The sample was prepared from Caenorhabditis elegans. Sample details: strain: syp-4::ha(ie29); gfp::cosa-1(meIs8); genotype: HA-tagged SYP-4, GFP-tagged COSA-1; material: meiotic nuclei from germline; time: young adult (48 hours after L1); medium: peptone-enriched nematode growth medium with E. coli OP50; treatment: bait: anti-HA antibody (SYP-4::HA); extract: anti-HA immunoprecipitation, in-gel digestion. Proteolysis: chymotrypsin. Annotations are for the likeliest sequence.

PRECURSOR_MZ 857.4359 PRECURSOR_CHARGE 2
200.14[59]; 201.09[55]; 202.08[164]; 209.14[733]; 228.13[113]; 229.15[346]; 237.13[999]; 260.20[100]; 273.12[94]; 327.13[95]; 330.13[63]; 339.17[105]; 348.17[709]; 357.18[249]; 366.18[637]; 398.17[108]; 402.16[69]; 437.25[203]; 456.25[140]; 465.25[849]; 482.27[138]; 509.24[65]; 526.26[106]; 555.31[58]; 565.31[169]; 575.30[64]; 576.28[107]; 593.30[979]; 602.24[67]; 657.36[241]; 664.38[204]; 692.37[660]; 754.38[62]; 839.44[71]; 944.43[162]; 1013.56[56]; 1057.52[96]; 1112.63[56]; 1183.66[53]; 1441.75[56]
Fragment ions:
657.36: y6
202.08: b2
944.43: b9
260.20: y2
1057.52: b10
273.12: b3
402.16: b4
602.24: b6
1112.63: y10
1013.56: y9
1441.75: y13
1183.66: y11
Putative IDs: {"NSAEEAVKDIPDNAKL": "highly likely"}
Mods: none; Molecular formula: C72H120N20O28; Intensity explained: 13%; Organism: Caenorhabditis elegans; Neutral mass: 1712.857 Da